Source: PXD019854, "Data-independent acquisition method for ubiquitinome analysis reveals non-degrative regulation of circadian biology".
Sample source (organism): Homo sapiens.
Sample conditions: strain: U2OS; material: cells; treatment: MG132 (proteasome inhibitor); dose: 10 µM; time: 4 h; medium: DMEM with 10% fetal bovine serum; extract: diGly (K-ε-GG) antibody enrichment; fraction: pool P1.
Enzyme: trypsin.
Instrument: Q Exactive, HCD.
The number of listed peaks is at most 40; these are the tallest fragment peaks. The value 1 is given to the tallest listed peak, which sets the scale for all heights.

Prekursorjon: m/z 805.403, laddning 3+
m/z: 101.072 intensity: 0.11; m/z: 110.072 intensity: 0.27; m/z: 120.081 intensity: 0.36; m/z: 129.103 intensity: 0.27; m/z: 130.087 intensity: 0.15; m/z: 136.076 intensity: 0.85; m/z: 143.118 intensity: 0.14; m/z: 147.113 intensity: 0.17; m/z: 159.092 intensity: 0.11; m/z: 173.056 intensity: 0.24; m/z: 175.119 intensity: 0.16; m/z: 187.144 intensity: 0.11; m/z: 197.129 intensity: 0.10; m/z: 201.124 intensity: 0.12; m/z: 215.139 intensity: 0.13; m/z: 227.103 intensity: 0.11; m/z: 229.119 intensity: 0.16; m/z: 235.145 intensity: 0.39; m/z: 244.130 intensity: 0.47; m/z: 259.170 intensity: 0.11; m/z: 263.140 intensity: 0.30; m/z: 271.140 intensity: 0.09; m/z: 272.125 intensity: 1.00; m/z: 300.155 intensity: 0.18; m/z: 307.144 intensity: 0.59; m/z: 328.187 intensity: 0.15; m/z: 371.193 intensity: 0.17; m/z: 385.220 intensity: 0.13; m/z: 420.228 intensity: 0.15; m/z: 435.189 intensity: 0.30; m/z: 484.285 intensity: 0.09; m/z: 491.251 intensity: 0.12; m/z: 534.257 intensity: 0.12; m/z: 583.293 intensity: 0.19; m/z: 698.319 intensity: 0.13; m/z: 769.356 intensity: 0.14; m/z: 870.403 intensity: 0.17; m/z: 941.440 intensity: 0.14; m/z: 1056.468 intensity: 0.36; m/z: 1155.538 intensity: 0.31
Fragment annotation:
147.113,y1 +K
307.144,y2 +C[Carbamidomethyl]
420.228,y3 +I
583.293,y4 +Y
698.319,y5 +D
769.356,y6 +A
870.403,y7 +T
941.440,y8 +A
1056.468,y9 +D
1155.538,y10 +V
173.056,b2 +DG
272.125,b3 +V
435.189,b4 +Y
534.257,b5 +V
129.103,y1-H2O
130.087,y1-NH3
244.130,a3
201.124,LD-CO internal
229.119,LD internal
235.145,VY-CO internal
263.140,VY internal
300.155,DLA internal
328.187,VLD internal
371.193,DLAA internal
385.220,AAK[GG] internal
484.285,AAK[GG]V internal
491.251,YVLD internal
136.076,imm(Y)
Best hit: DGVYVLDLAAK[GG]VDATADYIC[Carbamidomethyl]K
Confidence: 0.99
PTMs: a diglycine remnant of ubiquitin on K11 and carbamidomethylation on C20
Chemical formula: C106H168N26O36S
Theoretical neutral mass: 2413.1835 Da
Protein match: ATP-citrate synthase (ACLY, P53396)
Protein's organism: Homo sapiens
Measured neutral mass: 2413.187 Da